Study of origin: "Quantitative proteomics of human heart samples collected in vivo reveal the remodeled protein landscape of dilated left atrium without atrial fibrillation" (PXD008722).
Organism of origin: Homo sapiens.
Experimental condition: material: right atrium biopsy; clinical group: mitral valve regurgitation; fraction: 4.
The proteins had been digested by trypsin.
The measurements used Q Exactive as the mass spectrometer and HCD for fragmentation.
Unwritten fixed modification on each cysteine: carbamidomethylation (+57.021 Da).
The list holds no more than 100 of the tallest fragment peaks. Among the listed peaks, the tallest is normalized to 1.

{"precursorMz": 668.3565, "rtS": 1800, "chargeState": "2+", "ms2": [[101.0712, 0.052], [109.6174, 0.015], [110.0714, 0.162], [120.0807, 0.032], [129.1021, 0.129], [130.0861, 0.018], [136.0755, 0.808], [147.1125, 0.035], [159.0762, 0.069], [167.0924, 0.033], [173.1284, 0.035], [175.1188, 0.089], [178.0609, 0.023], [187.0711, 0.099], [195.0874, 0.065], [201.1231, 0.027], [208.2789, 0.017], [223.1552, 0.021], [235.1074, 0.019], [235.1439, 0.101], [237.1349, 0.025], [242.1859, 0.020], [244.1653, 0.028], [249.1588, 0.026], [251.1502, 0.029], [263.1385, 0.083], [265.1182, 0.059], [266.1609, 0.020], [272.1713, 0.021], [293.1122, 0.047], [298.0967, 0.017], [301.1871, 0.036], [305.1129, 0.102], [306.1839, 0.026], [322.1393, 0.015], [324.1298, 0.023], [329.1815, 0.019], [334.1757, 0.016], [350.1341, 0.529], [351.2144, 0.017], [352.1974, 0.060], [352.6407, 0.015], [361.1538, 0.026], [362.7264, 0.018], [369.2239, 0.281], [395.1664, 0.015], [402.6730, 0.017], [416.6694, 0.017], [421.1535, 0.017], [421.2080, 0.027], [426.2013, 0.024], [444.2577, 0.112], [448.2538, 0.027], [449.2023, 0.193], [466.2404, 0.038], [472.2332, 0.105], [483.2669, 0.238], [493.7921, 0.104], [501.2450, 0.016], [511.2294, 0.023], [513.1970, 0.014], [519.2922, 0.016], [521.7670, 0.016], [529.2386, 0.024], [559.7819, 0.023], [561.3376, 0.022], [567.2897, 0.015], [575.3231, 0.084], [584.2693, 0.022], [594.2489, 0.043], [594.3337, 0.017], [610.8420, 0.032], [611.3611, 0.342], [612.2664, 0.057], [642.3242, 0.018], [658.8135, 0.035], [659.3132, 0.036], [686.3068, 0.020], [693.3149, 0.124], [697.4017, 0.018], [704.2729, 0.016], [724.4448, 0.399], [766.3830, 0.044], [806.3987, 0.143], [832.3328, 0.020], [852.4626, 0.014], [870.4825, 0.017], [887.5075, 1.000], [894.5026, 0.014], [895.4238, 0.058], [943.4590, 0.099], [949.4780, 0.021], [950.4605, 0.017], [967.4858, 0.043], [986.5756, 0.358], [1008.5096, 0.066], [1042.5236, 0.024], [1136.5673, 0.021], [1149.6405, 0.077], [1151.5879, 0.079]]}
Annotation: 175.12 -> y1, 272.17 -> y2, 369.22 -> y3, 483.27 -> y4, 611.36 -> y5, 306.18 -> y5 2+, 724.44 -> y6, 362.73 -> y6 2+, 887.51 -> y7, 444.26 -> y7 2+, 986.58 -> y8, 493.79 -> y8 2+, 1149.64 -> y9, 575.32 -> y9 2+, 610.84 -> y10 2+, 187.07 -> b2, 350.13 -> b3, 449.20 -> b4, 612.27 -> b5, 967.49 -> b8, 351.21 -> y3-H2O, 352.20 -> y3-NH3, 466.24 -> y4-NH3, 594.33 -> y5-NH3, 870.48 -> y7-NH3, 594.25 -> b5-H2O, 949.48 -> b8-H2O, 950.46 -> b8-NH3, 159.08 -> a2, 322.14 -> a3, 421.21 -> a4, 584.27 -> a5, 235.11 -> AY internal, 235.14 -> YV-CO internal, 242.19 -> LK internal, 263.14 -> YV internal, 334.18 -> AYV internal, 426.20 -> YVY internal, 519.29 -> YLKN internal, 136.08 -> imm. Y
Interpretation: DAYVYLKNPPR 99%
Modified residues: none
Elemental formula: C62H94N16O17
Error: +0.1 ppm
Backbone bonds with an ion: 10 of 10
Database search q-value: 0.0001
Protein match: MICOS complex subunit MIC27 (APOOL, Q6UXV4)
Position in protein: 99-109
Species: Homo sapiens
Measured neutral mass: 1334.698 Da
Likely co-fragmented peptide: SLQLEAQTYQR (2+, m/z 668.85): 201.12 -> b2, 329.18 -> b3, 567.29 -> y4, 766.38 -> y6, 895.42 -> y7, 1008.51 -> y8, 1136.57 -> y9